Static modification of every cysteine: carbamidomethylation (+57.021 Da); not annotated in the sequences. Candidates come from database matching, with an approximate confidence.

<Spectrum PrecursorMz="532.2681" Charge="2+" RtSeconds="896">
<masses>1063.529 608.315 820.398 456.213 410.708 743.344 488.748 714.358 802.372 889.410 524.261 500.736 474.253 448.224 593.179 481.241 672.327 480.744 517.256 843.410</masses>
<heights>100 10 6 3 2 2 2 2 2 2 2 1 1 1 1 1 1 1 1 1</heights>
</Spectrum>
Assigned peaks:
608.315 → y6
820.398 → y8 +PD
410.708 → y8^2
488.748 → y9^2 +R
456.213 → b4
889.410 → b9
802.372 → y8-H2O
1063.529 → precursor
Interpretation: SRPDSGAAFR
Estimated probability: 85%
Molecular formula: C44H70N16O15 | Mass error: +0.9 ppm | Share of listed intensity explained: 89% | Protein: Carboxypeptidase S1 (CCNA_03531, A0A0H3CDB9) | Neutral mass: 1062.522 Da | Peptide ends: one end was not made by the enzyme | Order not shown by the fragments: P3-D4, S5-F9

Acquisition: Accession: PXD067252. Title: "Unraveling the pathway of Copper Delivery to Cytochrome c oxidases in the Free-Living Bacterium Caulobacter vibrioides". Sample species: Caulobacter vibrioides NA1000. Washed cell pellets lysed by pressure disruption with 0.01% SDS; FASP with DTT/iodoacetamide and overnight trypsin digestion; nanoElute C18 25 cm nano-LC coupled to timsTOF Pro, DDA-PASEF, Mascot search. Recorded for this sample: strain: NA1000; material: whole cells. For digestion, trypsin was used. Note that the instrument was timsTOF Pro.